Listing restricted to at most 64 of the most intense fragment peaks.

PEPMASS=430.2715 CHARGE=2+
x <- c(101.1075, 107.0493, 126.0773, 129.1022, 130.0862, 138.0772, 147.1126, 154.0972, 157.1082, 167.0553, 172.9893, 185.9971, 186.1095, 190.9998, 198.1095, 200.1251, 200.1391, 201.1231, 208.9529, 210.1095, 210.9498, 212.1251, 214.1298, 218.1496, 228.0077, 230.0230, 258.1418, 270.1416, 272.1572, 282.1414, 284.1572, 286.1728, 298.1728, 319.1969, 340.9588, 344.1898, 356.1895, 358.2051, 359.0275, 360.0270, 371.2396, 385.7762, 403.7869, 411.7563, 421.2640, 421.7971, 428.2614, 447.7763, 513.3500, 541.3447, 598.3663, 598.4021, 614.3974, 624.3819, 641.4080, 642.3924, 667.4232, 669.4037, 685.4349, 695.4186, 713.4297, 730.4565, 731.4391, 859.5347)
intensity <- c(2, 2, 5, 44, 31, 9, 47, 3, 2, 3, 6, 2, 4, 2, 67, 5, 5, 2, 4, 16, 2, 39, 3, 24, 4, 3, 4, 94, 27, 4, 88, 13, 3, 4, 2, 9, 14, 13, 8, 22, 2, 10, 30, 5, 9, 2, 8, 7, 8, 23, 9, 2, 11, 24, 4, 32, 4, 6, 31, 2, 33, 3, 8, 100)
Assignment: RITGLTAK, secure, 99%
Modifications: none
Chemical formula: C37H70N12O11
Matched intensity: 44%
Backbone bonds with an ion: 5 of 7
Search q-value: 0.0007
Source protein: Small ribosomal subunit protein bS18 (rpsR, P48946)
Location: 39-46
Neutral mass: 858.528 Da
Order not shown by the fragments: R1-T3
Fragment annotation:
  101.1075 imm. K
  129.1022 y1-H2O
  130.0862 y1-NH3
  147.1126 y1
  200.1391 y2-H2O
  201.1231 y2-NH3
  218.1496 y2
  319.1969 y3
  371.2396 b3
  421.2640 p-H2O 2+
  428.2614 b4
  513.3500 a5
  541.3447 b5
  614.3974 a6
  624.3819 b6-H2O
  642.3924 b6
  685.4349 a7
  695.4186 b7-H2O
  713.4297 b7
  859.5347 p

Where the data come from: The biological source of the sample is Synechocystis sp. PCC 6803. The sample: strain: PCC 6803 wild type; material: cells; genotype: wild type carrying rhamnose-inducible FLAG-tagged protein plasmid; medium: CD medium, high-density cultivation; time: 24 h after rhamnose induction; extract: anti-FLAG co-immunoprecipitation eluate. Digest: trypsin. The mass spectrometer used for acquisition was Q Exactive HF. Charge deconvolution was applied to those fragments whose charge was readable.